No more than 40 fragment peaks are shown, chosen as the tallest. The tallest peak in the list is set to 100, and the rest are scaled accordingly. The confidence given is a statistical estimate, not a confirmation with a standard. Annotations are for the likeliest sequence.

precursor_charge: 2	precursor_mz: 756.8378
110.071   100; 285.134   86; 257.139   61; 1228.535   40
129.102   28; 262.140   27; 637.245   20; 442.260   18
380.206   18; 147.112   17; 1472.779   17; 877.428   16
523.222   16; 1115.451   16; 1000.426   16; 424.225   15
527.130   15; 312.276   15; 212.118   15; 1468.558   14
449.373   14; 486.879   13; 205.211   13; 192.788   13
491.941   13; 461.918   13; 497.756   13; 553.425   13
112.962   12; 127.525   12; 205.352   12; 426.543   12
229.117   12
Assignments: imm(H) = 110.071 | y1-H2O = 129.102 | y1 = 147.112 | int(ID) = 229.117 | a2 = 257.139 | y2 = 262.140 | b2 = 285.134 | b3-H2O = 380.206 | y5 = 637.245 | y8 = 1000.426 | y9 = 1115.451 | y10 = 1228.535
Top hit: HFIDSYLDEMDK
ID confidence: firm, 99%
Could also be: none in contention
Modified residues: none | Elemental formula: C67H97N15O23S | Monoisotopic mass: 1511.6602 Da | Precursor mass error: +0.5 ppm | Intensity explained: 60% | Bonds covered: 6 of 11 | Measured neutral mass: 1511.661 Da | Residues whose order the peaks leave open: H1-F2, S5-L7, D8-M10

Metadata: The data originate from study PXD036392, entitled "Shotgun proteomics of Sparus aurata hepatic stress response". Sample from Sparus aurata. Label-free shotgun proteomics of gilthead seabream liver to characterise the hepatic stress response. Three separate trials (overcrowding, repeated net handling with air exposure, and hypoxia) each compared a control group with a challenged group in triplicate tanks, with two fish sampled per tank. Sample details: material: liver; trial: overcrowding; time: 54 days. Protein digestion was performed with trypsin. Run on Q Exactive.